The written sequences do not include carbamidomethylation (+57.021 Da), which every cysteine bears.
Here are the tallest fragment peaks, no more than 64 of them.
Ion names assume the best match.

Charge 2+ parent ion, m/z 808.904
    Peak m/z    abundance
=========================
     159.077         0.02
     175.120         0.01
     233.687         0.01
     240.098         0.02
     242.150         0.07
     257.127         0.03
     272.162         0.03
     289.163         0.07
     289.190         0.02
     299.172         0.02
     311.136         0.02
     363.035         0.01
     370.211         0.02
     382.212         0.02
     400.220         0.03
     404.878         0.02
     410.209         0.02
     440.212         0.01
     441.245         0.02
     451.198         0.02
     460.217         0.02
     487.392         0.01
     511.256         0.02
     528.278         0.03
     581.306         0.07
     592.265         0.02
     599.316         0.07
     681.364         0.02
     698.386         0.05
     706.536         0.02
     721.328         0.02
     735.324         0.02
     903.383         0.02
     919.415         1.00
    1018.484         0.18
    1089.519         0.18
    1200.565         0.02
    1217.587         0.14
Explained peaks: 159.077 [b2] | 175.120 [y1] | 242.150 [LQ internal] | 257.127 [QQ internal] | 272.162 [b3] | 289.163 [y2] | 299.172 [QAV internal] | 370.211 [LQQ internal] | 382.212 [b4-H2O] | 400.220 [b4] | 441.245 [ALQQ internal] | 511.256 [b5-NH3] | 528.278 [b5] | 581.306 [b6-H2O] | 592.265 [y5] | 599.316 [b6] | 681.364 [b7-NH3] | 698.386 [b7] | 919.415 [y8] | 1018.484 [y9] | 1089.519 [y10] | 1217.587 [y11]
Matches: {"SALQQAVPTESTDNR": "confident"}
PTMs: none | Calculated monoisotopic mass: 1615.7802 Da | Explained intensity: 89% | Protein: Eukaryotic translation initiation factor 4 gamma 1 (EIF4G1, Q04637) | Protein's organism: Homo sapiens | Measured neutral mass: 1615.793 Da

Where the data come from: The origin of the sample is Homo sapiens. The fragments were produced by HCD.